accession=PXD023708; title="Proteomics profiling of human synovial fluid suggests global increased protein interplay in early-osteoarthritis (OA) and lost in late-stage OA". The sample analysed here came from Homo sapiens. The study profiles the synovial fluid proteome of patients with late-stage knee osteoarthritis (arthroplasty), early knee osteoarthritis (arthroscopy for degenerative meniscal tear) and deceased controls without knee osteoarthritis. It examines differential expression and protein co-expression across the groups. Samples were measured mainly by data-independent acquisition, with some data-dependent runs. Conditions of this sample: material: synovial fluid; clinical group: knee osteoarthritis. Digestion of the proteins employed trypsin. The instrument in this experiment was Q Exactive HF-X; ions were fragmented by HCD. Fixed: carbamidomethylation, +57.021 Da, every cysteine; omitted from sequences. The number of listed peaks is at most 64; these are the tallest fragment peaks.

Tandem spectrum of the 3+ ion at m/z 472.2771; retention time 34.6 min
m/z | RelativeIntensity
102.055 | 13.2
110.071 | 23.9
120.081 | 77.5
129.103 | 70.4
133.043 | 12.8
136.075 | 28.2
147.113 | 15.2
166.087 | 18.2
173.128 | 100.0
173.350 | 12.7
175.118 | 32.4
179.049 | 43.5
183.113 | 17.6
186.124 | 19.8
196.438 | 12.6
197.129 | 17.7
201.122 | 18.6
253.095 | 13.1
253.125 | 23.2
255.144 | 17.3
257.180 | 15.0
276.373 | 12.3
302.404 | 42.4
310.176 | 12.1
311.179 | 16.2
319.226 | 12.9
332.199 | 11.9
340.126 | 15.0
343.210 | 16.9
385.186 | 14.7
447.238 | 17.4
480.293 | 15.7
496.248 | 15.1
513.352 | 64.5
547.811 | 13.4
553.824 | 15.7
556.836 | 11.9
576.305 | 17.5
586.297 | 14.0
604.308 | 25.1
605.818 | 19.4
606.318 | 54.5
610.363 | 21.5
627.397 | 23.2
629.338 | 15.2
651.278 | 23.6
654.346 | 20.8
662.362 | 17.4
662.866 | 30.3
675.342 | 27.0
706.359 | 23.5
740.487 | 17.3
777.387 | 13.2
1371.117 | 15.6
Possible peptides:
- KGEW[+3.9949]VALNPLRK - 85%
- something unlisted - 15%
Chemical formula: C64H107N19O17 | Calculated monoisotopic mass: 1413.8092 Da | Mass error: +0.2 ppm | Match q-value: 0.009 | From protein: Complement factor H (CFH, P08603) | Residues the ladder does not order: K1-G2, E3-W4, P9-R11
Fragment matches: 147.113 is y1 | 513.352 is y4 | 257.180 is y4++ | 627.397 is y5 | 740.487 is y6 | 186.124 is b2 | 253.125 is b4++ | 604.308 is b5 | 675.342 is b6 | 129.103 is y1-H2O | 610.363 is y5-NH3 | 586.297 is b5-H2O | 547.811 is b10-H2O++ | 102.055 is E immonium